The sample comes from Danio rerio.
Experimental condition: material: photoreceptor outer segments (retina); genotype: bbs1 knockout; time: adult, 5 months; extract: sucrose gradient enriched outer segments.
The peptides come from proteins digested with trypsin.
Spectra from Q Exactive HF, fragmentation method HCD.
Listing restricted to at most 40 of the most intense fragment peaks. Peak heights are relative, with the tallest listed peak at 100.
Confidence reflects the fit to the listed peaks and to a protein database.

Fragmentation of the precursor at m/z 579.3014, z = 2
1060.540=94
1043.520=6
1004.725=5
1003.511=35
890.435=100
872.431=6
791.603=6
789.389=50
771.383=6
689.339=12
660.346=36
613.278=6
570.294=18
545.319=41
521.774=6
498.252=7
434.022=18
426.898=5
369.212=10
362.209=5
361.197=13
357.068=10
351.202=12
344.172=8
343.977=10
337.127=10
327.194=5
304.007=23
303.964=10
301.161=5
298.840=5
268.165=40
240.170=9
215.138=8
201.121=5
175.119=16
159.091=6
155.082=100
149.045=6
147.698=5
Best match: PGLTEDALWR
Reliability: 99%
Modifications: none
Molecular formula: C52H80N14O16
Backbone bonds with an ion: 8 of 9
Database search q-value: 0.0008
Protein's organism: Danio rerio
Observed mass: 1156.588 Da
Peaks accounted for: 155.082 b2 | 159.091 imm W | 175.119 y1 | 215.138 int LT | 240.170 a3 | 268.165 b3 | 344.172 y2-NH3 | 351.202 b4-H2O | 361.197 y2 | 369.212 b4 | 498.252 b5 | 521.774 y9-H2O^2+ | 545.319 y4 | 570.294 p-H2O^2+ | 613.278 b6 | 660.346 y5 | 771.383 y6-H2O | 789.389 y6 | 872.431 y7-H2O | 890.435 y7 | 1003.511 y8 | 1043.520 y9-NH3 | 1060.540 y9